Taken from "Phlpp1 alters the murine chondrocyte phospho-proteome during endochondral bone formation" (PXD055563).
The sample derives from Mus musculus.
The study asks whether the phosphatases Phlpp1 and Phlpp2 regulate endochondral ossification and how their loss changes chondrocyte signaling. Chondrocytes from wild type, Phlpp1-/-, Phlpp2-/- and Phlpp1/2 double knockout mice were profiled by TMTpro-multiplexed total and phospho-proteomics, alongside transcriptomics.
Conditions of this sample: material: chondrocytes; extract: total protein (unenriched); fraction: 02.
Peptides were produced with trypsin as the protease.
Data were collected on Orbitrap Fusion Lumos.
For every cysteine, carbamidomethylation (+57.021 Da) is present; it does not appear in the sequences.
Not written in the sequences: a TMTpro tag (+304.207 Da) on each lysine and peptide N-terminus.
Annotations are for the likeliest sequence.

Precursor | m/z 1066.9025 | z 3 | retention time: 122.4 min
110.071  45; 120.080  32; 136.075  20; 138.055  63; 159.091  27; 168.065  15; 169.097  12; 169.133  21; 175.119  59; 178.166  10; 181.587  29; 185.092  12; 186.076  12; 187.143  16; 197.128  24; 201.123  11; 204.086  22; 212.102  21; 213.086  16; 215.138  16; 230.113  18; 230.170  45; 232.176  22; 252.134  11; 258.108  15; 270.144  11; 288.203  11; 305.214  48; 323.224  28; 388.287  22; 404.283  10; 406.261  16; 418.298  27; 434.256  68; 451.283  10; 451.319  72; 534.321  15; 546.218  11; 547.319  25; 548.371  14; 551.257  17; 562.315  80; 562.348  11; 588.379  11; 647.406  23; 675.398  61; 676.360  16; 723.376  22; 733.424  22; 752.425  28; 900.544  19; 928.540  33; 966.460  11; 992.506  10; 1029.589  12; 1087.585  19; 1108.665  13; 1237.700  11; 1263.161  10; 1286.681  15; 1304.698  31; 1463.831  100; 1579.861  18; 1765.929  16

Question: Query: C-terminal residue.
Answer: Arginine (R)

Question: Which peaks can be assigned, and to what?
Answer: 120.080 -> immonium F, 159.091 -> immonium W, 175.119 -> y(1), 288.203 -> y(2), 305.214 -> cleaved tag, 406.261 -> a(1), 434.256 -> b(1), 534.321 -> a(2), 547.319 -> y(5), 562.315 -> b(2), 647.406 -> a(3), 675.398 -> b(3), 676.360 -> y(6), 900.544 -> a(6), 928.540 -> b(6), 1029.589 -> b(7), 1108.665 -> y(7), 1237.700 -> y(8), 1286.681 -> b(9), 1579.861 -> y(11), 1765.929 -> y(12)

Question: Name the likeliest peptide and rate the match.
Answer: EQLGPVTQEFWDNLEKETASLR - 99%

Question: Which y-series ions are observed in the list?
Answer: y1, y2, y5, y6, y7, y8, y11 and y12.

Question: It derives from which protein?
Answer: Apolipoprotein A-I (APOA1, P15497, Bos taurus), residues 85 to 106.